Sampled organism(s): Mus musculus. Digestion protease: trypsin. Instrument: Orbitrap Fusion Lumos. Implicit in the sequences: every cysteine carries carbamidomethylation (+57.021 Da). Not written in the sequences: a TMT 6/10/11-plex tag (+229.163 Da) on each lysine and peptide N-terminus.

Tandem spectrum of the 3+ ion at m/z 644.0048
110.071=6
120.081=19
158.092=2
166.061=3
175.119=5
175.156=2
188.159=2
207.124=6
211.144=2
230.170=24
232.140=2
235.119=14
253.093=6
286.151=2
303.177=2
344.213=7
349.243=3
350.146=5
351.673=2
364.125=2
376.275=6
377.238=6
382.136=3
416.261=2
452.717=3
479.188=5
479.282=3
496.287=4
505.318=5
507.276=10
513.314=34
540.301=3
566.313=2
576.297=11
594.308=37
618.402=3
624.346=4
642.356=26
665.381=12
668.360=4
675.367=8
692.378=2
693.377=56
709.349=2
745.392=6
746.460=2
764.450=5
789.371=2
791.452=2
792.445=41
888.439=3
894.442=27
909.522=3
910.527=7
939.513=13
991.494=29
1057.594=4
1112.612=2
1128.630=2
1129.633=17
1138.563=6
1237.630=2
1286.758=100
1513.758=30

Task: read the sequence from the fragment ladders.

Precursor neutral mass is 1928.993 Da (m/z 644.0048, charge state 3+).

From the C-terminus, the y series, with water plus one proton (19.018) as its origin:
y1 175.119: +156.101 = R
y2 232.140: +57.021 = G
y3 303.177: +71.037 = A
y4 416.261: +113.084 = L/I
y5 513.314: +97.053 = P
y6 642.356: +129.042 = E
y8 894.442: +252.086 = a gap (could be D + H, in either order)
y9 991.494: +97.052 = P
y10 1138.563: +147.069 = F
y11 1237.630: +99.067 = V
MH+ exceeds the last y ion by 692.37, corresponding to unidentified residues

From the N-terminus, the b series, with one proton (1.007) as its origin:
b1 344.213: +343.206 = N with the terminal +229.16
b2 507.276: +163.063 = Y
b3 594.308: +87.032 = S
b4 693.377: +99.069 = V
b5 792.445: +99.068 = V
b6 939.513: +147.068 = F

That gives NYSVVFP<252.086>EPLAGR; these steps do not settle the rest. Leu and Ile weigh the same, so both are written L.

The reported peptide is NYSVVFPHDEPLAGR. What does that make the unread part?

HD accounts for the 252.086 gap (calc. 252.086).
The whole peptide comes to 1928.995 Da, against 1928.993 measured.

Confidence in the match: secure, 99%
Fragment ions:
- imm. H, 110.071
- imm. F, 120.081
- y1-NH3, 158.092
- y1, 175.119
- internal PH-CO, 207.124
- internal PL, 211.144
- tag ion, 230.170
- y2, 232.140
- internal PH, 235.119
- internal HD, 253.093
- y3-NH3, 286.151
- y3, 303.177
- b1, 344.213
- internal PHD, 350.146
- internal HDE-H2O, 364.125
- internal HDE, 382.136
- y4, 416.261
- internal PHDE, 479.188
- a2, 479.282
- y5-NH3, 496.287
- b2, 507.276
- y5, 513.314
- a3, 566.313
- b3-H2O, 576.297
- b3, 594.308
- y6-H2O, 624.346
- y6, 642.356
- a4, 665.381
- b4-H2O, 675.367
- b4, 693.377
- b10++, 709.349
- a5, 764.450
- b5, 792.445
- y8, 894.442
- b6, 939.513
- y9, 991.494
- y10, 1138.563
- y11, 1237.630